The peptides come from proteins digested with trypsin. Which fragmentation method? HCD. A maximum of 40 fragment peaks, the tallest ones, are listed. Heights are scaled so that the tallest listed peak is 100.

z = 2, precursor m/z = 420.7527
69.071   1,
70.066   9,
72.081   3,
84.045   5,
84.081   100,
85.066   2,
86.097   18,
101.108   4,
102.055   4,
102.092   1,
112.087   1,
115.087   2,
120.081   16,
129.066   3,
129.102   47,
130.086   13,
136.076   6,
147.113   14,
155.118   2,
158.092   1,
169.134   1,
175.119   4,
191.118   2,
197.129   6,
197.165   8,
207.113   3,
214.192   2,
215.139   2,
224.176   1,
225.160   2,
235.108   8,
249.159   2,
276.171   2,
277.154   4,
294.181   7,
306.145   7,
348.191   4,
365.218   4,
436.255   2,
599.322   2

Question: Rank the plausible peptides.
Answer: KIYAAFK
Conf.: secure

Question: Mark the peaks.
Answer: y1 +K 147.113, y2 +F 294.181, y3 +A 365.218, y4 +A 436.255, y5 +Y 599.322, y1-H2O 129.102, y1-NH3 130.086, y2-H2O 276.171, y2-NH3 277.154, y3-NH3 348.191, b2-H2O 224.176, b2-NH3 225.160, a1 101.108, a2 214.192, internal YAA 306.145, imm K-NH3 84.081, imm L/I 86.097, imm F 120.081, imm Y 136.076

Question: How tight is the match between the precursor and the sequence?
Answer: Since the calculated m/z is 420.7525, the error works out to +0.4 ppm.